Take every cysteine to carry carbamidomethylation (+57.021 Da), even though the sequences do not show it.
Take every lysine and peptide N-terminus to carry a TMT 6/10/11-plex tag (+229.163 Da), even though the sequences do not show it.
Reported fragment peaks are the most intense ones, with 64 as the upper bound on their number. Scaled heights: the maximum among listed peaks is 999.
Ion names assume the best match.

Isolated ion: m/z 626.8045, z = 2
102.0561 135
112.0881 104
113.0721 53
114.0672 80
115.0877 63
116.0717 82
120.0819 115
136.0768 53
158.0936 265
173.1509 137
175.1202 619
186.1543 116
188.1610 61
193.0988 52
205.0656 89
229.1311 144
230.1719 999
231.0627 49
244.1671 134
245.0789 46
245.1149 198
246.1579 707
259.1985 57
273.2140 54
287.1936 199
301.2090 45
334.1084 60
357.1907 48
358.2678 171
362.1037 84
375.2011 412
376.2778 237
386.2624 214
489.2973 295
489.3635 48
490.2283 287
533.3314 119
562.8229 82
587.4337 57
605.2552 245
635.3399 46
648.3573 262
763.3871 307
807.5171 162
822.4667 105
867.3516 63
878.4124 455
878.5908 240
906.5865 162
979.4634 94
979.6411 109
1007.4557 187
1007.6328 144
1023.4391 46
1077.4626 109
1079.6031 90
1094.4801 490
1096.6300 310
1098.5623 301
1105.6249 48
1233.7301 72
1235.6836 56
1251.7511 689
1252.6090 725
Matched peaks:
- 175.1202: y1
- 246.1579: y2
- 375.2011: y3
- 490.2283: y4
- 605.2552: y5
- 867.3516: y7
- 287.1936: b1
- 386.2624: b2
- 533.3314: b3
- 648.3573: b4
- 763.3871: b5
- 878.4124: b6
- 1007.4557: b7
- 158.0936: y1-NH3
- 229.1311: y2-NH3
- 357.1907: y3-H2O
- 259.1985: a1
- 358.2678: a2
- 979.4634: a7
- 1252.6090: p
- 102.0561: immonium E
- 112.0881: immonium R-NH3
- 120.0819: immonium F
- 230.1719: whole tag
Putative IDs:
1. GVFDDDEAR (firm)
Modified residues: only the fixed ones; Molecular formula: C50[13C]4H82N13[15N]O20; Theoretical neutral mass: 1251.5934 Da; Error: +0.8 ppm; Bonds covered: 8 of 8; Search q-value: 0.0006; Neutral mass: 1251.594 Da; Specificity: one end was not made by the enzyme

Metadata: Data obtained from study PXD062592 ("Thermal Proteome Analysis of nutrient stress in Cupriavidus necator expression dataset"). Sampled organism(s): Cupriavidus necator H16. Recorded for this sample: strain: H16; material: cells. Digestion was done with trypsin. Source instrument: Q Exactive. Where isotope peaks gave a fragment's charge, it was converted to its singly charged m/z.